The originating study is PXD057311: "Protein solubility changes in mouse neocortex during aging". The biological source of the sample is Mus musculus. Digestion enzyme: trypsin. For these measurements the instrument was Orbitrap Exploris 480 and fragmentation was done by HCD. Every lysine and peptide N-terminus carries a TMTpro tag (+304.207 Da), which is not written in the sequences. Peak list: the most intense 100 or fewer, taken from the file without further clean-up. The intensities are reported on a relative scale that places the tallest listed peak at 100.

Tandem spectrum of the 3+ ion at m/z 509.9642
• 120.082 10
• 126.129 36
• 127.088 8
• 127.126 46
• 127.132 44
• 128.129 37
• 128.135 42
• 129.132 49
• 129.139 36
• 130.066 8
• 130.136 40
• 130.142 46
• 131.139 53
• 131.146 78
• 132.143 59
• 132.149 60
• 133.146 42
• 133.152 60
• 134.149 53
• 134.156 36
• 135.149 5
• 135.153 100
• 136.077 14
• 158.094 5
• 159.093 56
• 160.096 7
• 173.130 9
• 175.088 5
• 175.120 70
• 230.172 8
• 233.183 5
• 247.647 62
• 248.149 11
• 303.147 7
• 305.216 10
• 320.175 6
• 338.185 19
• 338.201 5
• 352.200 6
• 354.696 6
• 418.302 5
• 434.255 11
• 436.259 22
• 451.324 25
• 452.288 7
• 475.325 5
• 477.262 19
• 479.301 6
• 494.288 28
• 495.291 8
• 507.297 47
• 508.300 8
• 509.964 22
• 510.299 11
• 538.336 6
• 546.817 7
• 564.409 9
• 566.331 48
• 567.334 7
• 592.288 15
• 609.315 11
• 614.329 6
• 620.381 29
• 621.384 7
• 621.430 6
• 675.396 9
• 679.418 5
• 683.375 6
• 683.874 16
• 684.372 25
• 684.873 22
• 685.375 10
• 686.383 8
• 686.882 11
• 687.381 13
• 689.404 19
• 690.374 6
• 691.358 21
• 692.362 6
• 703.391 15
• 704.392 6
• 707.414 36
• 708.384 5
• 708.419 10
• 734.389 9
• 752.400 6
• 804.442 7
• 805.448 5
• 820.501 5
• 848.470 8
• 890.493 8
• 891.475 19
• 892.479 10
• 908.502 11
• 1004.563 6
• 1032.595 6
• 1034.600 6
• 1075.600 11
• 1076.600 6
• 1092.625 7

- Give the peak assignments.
  y1 +R at 175.12, y3 +YR at 494.29, y3(2+) at 247.65, y4 +D at 609.32, y5 +V at 708.38, y5(2+) at 354.70, y7 +SI at 908.50, y9 +AL at 1092.63, y9(2+) at 546.82, b1 +M at 436.26, b2 +A at 507.30, b3 +L at 620.38, b4 +S at 707.41, b5 +I at 820.50, b7 +VD at 1034.60, y1-NH3 at 158.09, y3-NH3 at 477.26, y4-NH3 at 592.29, y5-H2O at 690.37, y5-NH3 at 691.36, y6-NH3 at 804.44, y7-H2O at 890.49, y7-NH3 at 891.48, y8-NH3 at 1004.56, y9-NH3 at 1075.60, b4-H2O at 689.40, a2 at 479.30, a4 at 679.42, parent(3+) at 509.96, internal-YR at 320.18, immonium Y at 136.08, whole tag at 305.22, reporter ion at 126.13, reporter ion at 127.13, reporter ion at 127.13, reporter ion at 128.13, reporter ion at 128.14, reporter ion at 129.13, reporter ion at 129.14, reporter ion at 130.14, reporter ion at 130.14, reporter ion at 131.14, reporter ion at 131.15, reporter ion at 132.14, reporter ion at 132.15, reporter ion at 133.15, reporter ion at 133.15, reporter ion at 134.15, reporter ion at 134.16, reporter ion at 135.15, reporter ion at 135.15, y3(2+)+i at 248.15, y3+i at 495.29, b2+i at 508.30, parent(3+)+i at 510.30, b3+i at 621.38, y5-NH3+i at 692.36, b4+i at 708.42, y6-NH3+i at 805.45, y7-NH3+i at 892.48, y9-NH3+i at 1076.60

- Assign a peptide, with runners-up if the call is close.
  MALSIVDYRR, probability 99%